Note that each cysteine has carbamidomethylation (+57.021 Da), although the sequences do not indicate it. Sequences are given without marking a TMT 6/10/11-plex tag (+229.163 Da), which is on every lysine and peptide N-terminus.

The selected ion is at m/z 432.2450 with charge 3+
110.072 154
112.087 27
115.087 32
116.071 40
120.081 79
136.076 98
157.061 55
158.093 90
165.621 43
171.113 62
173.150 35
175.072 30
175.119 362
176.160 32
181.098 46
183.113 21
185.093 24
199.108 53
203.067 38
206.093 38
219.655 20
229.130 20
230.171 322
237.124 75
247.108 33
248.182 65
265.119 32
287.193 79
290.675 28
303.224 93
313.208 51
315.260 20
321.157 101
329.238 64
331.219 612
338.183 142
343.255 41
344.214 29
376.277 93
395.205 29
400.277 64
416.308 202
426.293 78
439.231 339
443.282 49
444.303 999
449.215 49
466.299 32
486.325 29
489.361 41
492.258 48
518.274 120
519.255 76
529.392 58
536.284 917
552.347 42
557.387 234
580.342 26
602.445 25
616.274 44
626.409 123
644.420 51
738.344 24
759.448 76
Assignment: TLLSDPTYR
Chance of being right: 99%
Modified residues: only the fixed ones
Molecular formula: C55[13C]4H96N13[15N]O18
Calculated monoisotopic mass: 1293.7132 Da
Error: +0.0 ppm
Share of listed intensity explained: 78%
Protein: Stress-induced-phosphoprotein 1 (STIP1, P31948)
Organism: Homo sapiens
Measured neutral mass: 1293.713 Da
Stretches of unproven order: none
Fragment ions: immonium R-NH3 at 112.087 | immonium Y at 136.076 | y1-NH3 at 158.093 | PT-CO internal at 171.113 | SD-CO internal at 175.072 | y1 at 175.119 | PT-H2O internal at 181.098 | PT internal at 199.108 | SD internal at 203.067 | whole tag at 230.171 | TY-CO internal at 237.124 | TY-H2O internal at 247.108 | TY internal at 265.119 | a1 at 303.224 | y2-NH3 at 321.157 | b1 at 331.219 | y2 at 338.183 | a2 at 416.308 | b2-H2O at 426.293 | y3 at 439.231 | b2 at 444.303 | y4-H2O at 518.274 | y4-NH3 at 519.255 | a3 at 529.392 | y4 at 536.284 | b3 at 557.387 | b4-H2O at 626.409 | b4 at 644.420 | y6 at 738.344 | b5 at 759.448

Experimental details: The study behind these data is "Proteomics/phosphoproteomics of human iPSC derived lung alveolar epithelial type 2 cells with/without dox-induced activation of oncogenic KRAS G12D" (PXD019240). Source species: Homo sapiens. Experimental condition: strain: iPSC line with NKX2-1 GFP and SFTPC tdTomato reporters; material: iPSC-derived alveolar epithelial type 2 cells; genotype: doxycycline-inducible KRAS G12D in AAVS1; extract: whole proteome; tmt mix: doxycycline vs vehicle. Digestion: trypsin. Mass spectrometer used: Q Exactive HF-X. Where isotope peaks gave a fragment's charge, it was converted to its singly charged m/z.